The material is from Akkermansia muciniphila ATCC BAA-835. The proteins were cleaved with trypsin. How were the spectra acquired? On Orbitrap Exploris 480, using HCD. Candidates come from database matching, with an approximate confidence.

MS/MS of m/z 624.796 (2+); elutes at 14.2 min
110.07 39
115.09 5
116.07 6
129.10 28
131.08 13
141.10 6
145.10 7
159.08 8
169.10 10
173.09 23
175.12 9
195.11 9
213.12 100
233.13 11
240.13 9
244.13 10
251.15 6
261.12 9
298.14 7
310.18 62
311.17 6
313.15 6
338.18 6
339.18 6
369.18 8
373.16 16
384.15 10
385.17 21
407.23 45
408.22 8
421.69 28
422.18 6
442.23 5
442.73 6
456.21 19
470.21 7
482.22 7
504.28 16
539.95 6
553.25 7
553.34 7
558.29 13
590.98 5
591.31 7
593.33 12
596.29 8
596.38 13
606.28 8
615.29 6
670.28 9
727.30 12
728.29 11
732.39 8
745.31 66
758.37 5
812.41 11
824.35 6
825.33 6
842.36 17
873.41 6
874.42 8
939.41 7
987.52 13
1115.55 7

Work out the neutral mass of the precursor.
1247.577 Da = 2 × (m/z − 1.00728).

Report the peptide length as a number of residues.
14 residues in total.

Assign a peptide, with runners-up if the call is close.
TAASAGNDGPPPPP
Reliability: 99%

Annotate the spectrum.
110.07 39 none
115.09 5 none
116.07 6 y1
129.10 28 none
131.08 13 int. AS-CO
141.10 6 none
145.10 7 a2
159.08 8 int. AS
169.10 10 none
173.09 23 b2
175.12 9 none
195.11 9 y2-H2O
213.12 100 y2
233.13 11 none
240.13 9 none
244.13 10 b3
251.15 6 none
261.12 9 none
298.14 7 none
310.18 62 y3
311.17 6 none
313.15 6 b4-H2O
338.18 6 none
339.18 6 none
369.18 8 none
373.16 16 none
384.15 10 none
385.17 21 none
407.23 45 y4
408.22 8 none
421.69 28 none
422.18 6 none
442.23 5 none
442.73 6 none
456.21 19 none
470.21 7 none
482.22 7 none
504.28 16 y5
539.95 6 none
553.25 7 none
553.34 7 none
558.29 13 none
590.98 5 none
591.31 7 none
593.33 12 none
596.29 8 none
596.38 13 none
606.28 8 none
615.29 6 none
670.28 9 b8-H2O
727.30 12 b9-H2O
728.29 11 b9-NH3
732.39 8 none
745.31 66 b9
758.37 5 none
812.41 11 none
824.35 6 b10-H2O
825.33 6 b10-NH3
842.36 17 b10
873.41 6 none
874.42 8 none
939.41 7 b11
987.52 13 none
1115.55 7 none

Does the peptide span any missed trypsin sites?
No missed sites.

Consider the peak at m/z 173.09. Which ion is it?
m/z 173.09 is assigned as b2, that is, the first 2 residues (TA), charge 1+.

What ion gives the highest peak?
m/z: 213.12 | Ion: y2 | Description: the last 2 residues (PP), charge 1+